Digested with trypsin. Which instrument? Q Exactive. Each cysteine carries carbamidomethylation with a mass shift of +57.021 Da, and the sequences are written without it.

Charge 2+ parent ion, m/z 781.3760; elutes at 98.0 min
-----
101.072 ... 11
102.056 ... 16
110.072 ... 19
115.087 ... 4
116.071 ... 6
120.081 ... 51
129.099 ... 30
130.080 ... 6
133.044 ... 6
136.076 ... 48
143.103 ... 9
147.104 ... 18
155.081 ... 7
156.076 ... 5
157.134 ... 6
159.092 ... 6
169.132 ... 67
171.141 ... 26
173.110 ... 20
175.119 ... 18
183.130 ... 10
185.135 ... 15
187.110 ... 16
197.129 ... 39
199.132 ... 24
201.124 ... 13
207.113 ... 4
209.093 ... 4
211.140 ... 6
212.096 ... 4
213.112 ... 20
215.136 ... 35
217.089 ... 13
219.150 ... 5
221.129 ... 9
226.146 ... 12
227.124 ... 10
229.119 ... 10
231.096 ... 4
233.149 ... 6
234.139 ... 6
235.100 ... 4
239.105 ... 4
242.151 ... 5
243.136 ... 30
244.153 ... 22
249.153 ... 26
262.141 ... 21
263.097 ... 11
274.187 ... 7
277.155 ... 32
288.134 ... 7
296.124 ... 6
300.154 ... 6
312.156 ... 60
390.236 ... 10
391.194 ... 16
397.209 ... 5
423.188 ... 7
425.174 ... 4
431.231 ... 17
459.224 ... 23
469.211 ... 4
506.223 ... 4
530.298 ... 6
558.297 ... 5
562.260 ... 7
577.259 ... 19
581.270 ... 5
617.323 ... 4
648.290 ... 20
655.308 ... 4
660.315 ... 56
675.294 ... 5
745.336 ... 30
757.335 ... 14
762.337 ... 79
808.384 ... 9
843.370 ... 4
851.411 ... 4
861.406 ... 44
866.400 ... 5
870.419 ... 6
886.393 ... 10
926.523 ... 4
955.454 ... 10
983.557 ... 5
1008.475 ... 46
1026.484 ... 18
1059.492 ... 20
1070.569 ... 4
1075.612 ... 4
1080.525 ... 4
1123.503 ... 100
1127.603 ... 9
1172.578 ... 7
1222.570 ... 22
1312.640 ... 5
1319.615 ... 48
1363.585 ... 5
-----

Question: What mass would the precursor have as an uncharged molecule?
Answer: In daltons, 1560.737, from (m/z − 1.00728) × 2.

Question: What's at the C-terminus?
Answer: Arginine, symbol R.

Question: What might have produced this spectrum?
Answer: LEPVDFVNAADESR - 0.99

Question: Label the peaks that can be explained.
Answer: immonium E 102.056, immonium F 120.081, y1 175.119, b2 243.136, PVD internal 312.156, y3 391.194, PVDF internal 459.224, y4 506.223, PVDFV internal 558.297, y10(2+) 562.260, y5 577.259, y6 648.290, y12(2+) 660.315, y7 762.337, y8 861.406, y9 1008.475, y10 1123.503, y11 1222.570, y12 1319.615